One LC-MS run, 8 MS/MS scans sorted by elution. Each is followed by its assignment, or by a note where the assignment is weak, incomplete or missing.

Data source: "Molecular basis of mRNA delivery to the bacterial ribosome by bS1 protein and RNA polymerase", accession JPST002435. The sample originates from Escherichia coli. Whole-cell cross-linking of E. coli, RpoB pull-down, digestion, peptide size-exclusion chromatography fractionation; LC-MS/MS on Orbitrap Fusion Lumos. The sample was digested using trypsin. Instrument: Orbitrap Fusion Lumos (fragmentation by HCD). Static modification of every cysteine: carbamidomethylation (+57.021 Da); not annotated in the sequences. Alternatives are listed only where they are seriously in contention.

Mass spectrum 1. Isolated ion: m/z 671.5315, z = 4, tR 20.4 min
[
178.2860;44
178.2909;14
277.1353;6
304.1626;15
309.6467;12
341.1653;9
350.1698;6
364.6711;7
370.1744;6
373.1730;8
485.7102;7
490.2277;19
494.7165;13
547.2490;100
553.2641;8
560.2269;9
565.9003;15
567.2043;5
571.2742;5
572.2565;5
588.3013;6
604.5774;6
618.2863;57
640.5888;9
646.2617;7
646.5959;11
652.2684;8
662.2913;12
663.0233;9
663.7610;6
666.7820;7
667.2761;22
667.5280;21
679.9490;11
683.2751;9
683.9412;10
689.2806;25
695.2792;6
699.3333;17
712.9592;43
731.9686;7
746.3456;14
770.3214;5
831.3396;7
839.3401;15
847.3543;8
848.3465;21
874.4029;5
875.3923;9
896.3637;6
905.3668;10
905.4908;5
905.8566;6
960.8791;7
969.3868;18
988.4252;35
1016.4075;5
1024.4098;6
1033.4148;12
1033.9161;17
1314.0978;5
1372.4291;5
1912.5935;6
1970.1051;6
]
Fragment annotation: 304.1626 = y2 +ER | 490.2277 = y4 +GE | 547.2490 = y5 +G | 618.2863 = y6 +A | 309.6467 = y6^2+ | 746.3456 = y7 +Q | 875.3923 = y8 +E | 663.7610 = y12^2+ | 848.3465 = y16^2+ | 905.8566 = y17^2+ +D | 373.1730 = b3 +KDE | 571.2742 = b5 +PT | 699.3333 = b6 +Q | 350.1698 = b6^2+ | 988.4252 = b9 +SSD | 494.7165 = b9^2+ | 969.3868 = b18^2+ | 1033.4148 = b19^2+ +Q | 364.6711 = y7-H2O^2+ | 839.3401 = y16-H2O^2+ | 553.2641 = b5-H2O | 277.1353 = b5-H2O^2+ | 341.1653 = b6-H2O^2+ | 485.7102 = b9-H2O^2+ | 960.8791 = b18-NH3^2+ | 1024.4098 = b19-H2O^2+ | 667.2761 = precursor-NH3^4+ | 370.1744 = int PGSQ | 667.5280 = precursor-NH3^4+ isotope | 1033.9161 = b19^2+ isotope
Proposed peptide: KDEPTQSSDPGSQPNSEEQAGGEER and an aluminium ion in place of three protons (+23.958 Da), position not fixed by the fragments
Est. probability: 0.90

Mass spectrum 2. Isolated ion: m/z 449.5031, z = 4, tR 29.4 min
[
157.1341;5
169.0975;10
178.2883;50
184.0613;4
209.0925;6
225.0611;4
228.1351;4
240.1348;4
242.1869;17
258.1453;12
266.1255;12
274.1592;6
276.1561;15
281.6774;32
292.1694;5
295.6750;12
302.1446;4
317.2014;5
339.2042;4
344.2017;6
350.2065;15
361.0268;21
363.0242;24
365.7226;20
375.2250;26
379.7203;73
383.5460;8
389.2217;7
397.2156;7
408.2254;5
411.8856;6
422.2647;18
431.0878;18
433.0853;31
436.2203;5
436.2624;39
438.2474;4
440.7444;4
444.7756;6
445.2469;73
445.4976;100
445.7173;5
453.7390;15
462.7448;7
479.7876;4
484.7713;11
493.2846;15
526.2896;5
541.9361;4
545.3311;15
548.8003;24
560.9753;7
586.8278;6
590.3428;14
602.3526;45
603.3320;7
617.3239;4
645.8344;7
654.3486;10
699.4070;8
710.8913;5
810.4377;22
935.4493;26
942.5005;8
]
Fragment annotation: 276.1561 = y2 +EK | 375.2250 = y3 +V | 545.3311 = y5 +GI | 602.3526 = y6 +G | 699.4070 = y7 +P | 350.2065 = y7^2+ | 462.7448 = y9^2+ +N[Ammonia-loss]Q | 603.3320 = y12^2+ +PAL | 266.1255 = b2 +HQ | 590.3428 = b5 +KPV | 295.6750 = b5^2+ | 344.2017 = b6^2+ +P | 379.7203 = b7^2+ +A | 436.2624 = b8^2+ +L | 484.7713 = b9^2+ +N[Ammonia-loss] | 548.8003 = b10^2+ +Q | 654.3486 = b13^2+ +PGG | 710.8913 = b14^2+ +I | 258.1453 = y2-H2O | 810.4377 = y8-NH3 | 453.7390 = y9-H2O^2+ | 617.3239 = b12-NH3^2+ | 645.8344 = b13-NH3^2+ | 445.2469 = precursor-NH3^4+ | 169.0975 = int PA | 228.1351 = int GGI | 436.2203 = int LN[Ammonia-loss]QP | 445.4976 = precursor-NH3^4+ isotope
Proposed peptide: HQKPVPALN[Ammonia-loss]QPGGIVEK
Est. probability: 0.60
Also possible: HQKPVPALNQ[Ammonia-loss]PGGIVEK, probability 0.15

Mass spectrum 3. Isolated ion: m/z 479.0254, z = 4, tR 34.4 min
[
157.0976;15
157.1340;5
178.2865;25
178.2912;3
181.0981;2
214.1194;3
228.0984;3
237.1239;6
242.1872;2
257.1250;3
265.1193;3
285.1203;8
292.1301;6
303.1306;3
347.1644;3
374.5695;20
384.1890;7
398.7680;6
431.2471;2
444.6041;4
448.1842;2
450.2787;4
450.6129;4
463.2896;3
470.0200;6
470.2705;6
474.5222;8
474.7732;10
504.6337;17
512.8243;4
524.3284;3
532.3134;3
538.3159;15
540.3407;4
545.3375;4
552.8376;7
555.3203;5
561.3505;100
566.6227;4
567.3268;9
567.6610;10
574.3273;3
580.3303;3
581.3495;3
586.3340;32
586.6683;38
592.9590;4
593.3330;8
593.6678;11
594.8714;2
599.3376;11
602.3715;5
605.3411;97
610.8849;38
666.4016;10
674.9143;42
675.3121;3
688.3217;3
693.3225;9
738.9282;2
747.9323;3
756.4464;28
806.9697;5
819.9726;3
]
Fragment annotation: 398.7680 = y6^2+ | 463.2896 = y7^2+ +E | 512.8243 = y8^2+ +V | 561.3505 = y9^2+ +P | 374.5695 = y9^3+ | 610.8849 = y10^2+ +V | 674.9143 = y11^2+ +Q | 450.2787 = y11^3+ | 756.4464 = y12^2+ +Y | 504.6337 = y12^3+ | 806.9697 = y13^2+ +T | 538.3159 = y13^3+ | 567.3268 = y14^3+ +S | 586.3340 = y15^3+ +G | 605.3411 = y16^3+ +G | 157.0976 = b2 +VG | 214.1194 = b3 +G | 693.3225 = b7 | 580.3303 = b16^3+ | 524.3284 = y4-NH3 | 552.8376 = y9-NH3^2+ | 602.3715 = y10-NH3^2+ | 666.4016 = y11-NH3^2+ | 747.9323 = y12-NH3^2+ | 384.1890 = b5-H2O | 675.3121 = b7-H2O | 474.5222 = precursor-H2O^4+ | 474.7732 = precursor-NH3^4+ | 237.1239 = int TY-CO | 265.1193 = int TY | 292.1301 = int YQ | 303.1306 = int GGST | 450.6129 = y11^3+ isotope | 567.6610 = y14^3+ isotope | 586.6683 = y15^3+ isotope
Proposed peptide: VGGSTYQVPVEVRPVR[Methyl]R
Est. probability: 0.55
Also possible: VGGSTYQVPVEVR[Methyl]PVRR, probability 0.25; VGGSTYQVPVEVRPVRR[Methyl], probability 0.05

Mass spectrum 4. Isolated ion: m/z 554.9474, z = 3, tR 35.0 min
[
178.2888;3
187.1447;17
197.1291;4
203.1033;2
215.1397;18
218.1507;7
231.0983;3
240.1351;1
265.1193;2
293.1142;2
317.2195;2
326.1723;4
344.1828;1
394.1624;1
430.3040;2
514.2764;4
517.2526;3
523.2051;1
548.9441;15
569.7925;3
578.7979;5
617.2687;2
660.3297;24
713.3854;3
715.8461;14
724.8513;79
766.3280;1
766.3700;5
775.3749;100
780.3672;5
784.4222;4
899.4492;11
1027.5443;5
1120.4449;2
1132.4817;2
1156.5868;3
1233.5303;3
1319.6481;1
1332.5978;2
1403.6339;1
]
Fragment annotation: 218.1507 = y2 +AK | 317.2195 = y3 +V | 430.3040 = y4 +L | 713.3854 = y7 +N[Ammonia-loss]GE | 784.4222 = y8 +A | 899.4492 = y9 +D | 1027.5443 = y10 +K | 514.2764 = y10^2+ | 1156.5868 = y11 +E | 578.7979 = y11^2+ | 1319.6481 = y12 +Y | 660.3297 = y12^2+ | 724.8513 = y13^2+ +E | 775.3749 = y14^2+ +T | 517.2526 = y14^3+ | 215.1397 = b2 +IT | 344.1828 = b3 +E | 1233.5303 = b11 | 617.2687 = b11^2+ | 569.7925 = y11-H2O^2+ | 715.8461 = y13-H2O^2+ | 766.3700 = y14-H2O^2+ | 197.1291 = b2-H2O | 326.1723 = b3-H2O | 187.1447 = a2 | 548.9441 = precursor-H2O^3+ | 203.1033 = int TE-CO | 231.0983 = int TE | 265.1193 = int EY-CO | 293.1142 = int EY | 394.1624 = int TEY | 523.2051 = int TEYE
Proposed peptide: ITEYEKDAN[Ammonia-loss]GELVAK
Est. probability: 0.70

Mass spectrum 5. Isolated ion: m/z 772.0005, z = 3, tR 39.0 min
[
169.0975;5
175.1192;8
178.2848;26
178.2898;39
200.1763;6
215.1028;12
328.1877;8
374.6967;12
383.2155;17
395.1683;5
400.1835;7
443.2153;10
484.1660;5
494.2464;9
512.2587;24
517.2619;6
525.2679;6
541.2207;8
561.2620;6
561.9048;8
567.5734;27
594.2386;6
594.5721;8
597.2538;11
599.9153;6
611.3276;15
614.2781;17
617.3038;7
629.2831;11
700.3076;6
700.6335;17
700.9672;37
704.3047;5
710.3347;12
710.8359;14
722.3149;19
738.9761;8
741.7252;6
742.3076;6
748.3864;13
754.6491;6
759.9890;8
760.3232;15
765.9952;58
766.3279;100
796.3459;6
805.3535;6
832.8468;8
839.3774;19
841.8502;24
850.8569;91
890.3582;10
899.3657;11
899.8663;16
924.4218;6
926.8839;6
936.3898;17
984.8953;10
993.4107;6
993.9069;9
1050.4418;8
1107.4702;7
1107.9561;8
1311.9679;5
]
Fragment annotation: 175.1192 = y1 +R | 383.2155 = y3 +HA | 512.2587 = y4 +E | 611.3276 = y5 +V | 748.3864 = y6 +H | 374.6967 = y6^2+ | 629.2831 = y10^2+ | 722.3149 = y12^2+ +GE | 850.8569 = y14^2+ +PC | 936.3898 = y16^2+ +GN | 993.9069 = y17^2+ +D | 1050.4418 = y18^2+ +L | 700.6335 = y18^3+ | 1107.9561 = y19^2+ +D | 738.9761 = y19^3+ | 215.1028 = b2 +VD | 328.1877 = b3 +L | 443.2153 = b4 +D | 614.2781 = b6 +GN | 494.2464 = y4-H2O | 841.8502 = y14-H2O^2+ | 899.3657 = y15-NH3^2+ | 984.8953 = y17-H2O^2+ | 597.2538 = b6-NH3 | 765.9952 = precursor-H2O^3+ | 766.3279 = precursor-NH3^3+ | 395.1683 = int EQH | 400.1835 = int LDGN | 700.9672 = y18^3+ isotope | 899.8663 = y15-NH3^2+ isotope
Proposed peptide: VDLDGNPCGELDEQHVEHAR, carrying an aluminium ion in place of three protons (+23.958 Da) at an undetermined site
Est. probability: 0.90

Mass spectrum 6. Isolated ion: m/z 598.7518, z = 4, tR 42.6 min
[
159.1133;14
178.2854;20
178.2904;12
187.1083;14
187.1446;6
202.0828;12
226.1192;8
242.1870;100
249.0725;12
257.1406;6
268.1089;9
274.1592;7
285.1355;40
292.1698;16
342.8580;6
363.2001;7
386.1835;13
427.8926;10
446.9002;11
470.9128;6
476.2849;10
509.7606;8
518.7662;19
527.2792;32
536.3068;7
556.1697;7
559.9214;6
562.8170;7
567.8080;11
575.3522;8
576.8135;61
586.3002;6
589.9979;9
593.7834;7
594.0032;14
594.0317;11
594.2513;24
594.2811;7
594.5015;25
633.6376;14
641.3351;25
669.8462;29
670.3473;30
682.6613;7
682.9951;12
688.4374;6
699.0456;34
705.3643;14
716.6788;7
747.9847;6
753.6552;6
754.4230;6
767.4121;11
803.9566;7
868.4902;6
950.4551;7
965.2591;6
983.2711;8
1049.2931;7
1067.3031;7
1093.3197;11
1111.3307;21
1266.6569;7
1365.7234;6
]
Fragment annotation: 249.0725 = y2 +DD | 983.2711 = y8 | 1111.3307 = y10 +GA | 285.1355 = b2 +FH | 386.1835 = b3 +T | 586.3002 = b5 +LS | 527.2792 = b10^2+ | 576.8135 = b11^2+ +V | 641.3351 = b12^2+ +E | 427.8926 = b12^3+ | 669.8462 = b13^2+ +G | 446.9002 = b13^3+ | 705.3643 = b14^2+ +A | 753.6552 = b21^3+ | 965.2591 = y8-H2O | 1093.3197 = y10-H2O | 518.7662 = b10-NH3^2+ | 567.8080 = b11-H2O^2+ | 950.4551 = b18-H2O^2+ | 257.1406 = a2 | 594.2513 = precursor-H2O^4+ | 594.5015 = precursor-NH3^4+ | 202.0828 = int SGG | 226.1192 = int PQ | 670.3473 = b13^2+ isotope
Proposed peptide: FHTLSGGKPQVEGAEDYTDSDD and an aluminium ion in place of three protons (+23.958 Da), position not fixed by the fragments
Est. probability: 0.40

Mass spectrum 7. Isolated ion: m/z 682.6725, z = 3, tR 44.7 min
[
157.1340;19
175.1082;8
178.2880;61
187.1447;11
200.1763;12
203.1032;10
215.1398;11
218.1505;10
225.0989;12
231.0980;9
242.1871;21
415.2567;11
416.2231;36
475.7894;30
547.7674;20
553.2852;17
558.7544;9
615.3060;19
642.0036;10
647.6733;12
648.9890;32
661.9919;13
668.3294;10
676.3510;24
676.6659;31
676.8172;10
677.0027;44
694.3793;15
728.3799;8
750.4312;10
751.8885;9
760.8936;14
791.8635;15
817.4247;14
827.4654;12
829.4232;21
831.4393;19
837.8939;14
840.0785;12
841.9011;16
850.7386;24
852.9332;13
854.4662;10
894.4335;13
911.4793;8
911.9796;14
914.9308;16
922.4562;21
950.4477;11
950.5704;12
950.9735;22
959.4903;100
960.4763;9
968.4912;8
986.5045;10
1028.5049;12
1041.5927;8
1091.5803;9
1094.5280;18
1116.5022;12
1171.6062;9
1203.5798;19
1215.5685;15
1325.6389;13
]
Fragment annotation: 218.1505 = y2 +AK | 694.3793 = y6 | 831.4393 = y7 +H | 416.2231 = y7^2+ | 760.8936 = y13^2+ | 829.4232 = y14^2+ +H | 922.4562 = y16^2+ +GE | 615.3060 = y16^3+ | 648.9890 = y17^3+ +T | 203.1032 = b2 +TT | 1116.5022 = b10 | 558.7544 = b10^2+ | 1215.5685 = b11 +V | 676.8172 = b12^2+ +H | 791.8635 = b14^2+ +SE[Methyl] | 914.9308 = b16^2+ +VF | 950.4477 = b17^2+ +A | 751.8885 = y13-H2O^2+ | 175.1082 = a2 | 676.6659 = precursor-H2O^3+ | 677.0027 = precursor-NH3^3+
Proposed peptide: TTGEHEVSFQVHSE[Methyl]VFAK
Est. probability: 0.85
PTMs: methylation on E14
Monoisotopic mass: 2044.9854 Da
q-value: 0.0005

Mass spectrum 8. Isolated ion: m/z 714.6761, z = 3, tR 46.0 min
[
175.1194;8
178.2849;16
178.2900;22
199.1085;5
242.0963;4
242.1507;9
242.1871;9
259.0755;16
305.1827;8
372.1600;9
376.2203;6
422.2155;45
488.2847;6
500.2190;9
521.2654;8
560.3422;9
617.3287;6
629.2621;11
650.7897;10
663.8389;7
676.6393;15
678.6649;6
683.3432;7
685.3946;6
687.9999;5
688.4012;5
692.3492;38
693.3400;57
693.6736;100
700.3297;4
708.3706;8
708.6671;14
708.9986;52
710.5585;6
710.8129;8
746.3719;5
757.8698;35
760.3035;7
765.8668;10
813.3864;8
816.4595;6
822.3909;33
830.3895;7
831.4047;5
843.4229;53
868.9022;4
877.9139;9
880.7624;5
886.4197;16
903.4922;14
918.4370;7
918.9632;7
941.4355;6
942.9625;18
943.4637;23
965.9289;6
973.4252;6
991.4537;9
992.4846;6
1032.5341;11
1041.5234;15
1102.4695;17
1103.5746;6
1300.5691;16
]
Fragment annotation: no ion series assigned
Proposed peptide: unassigned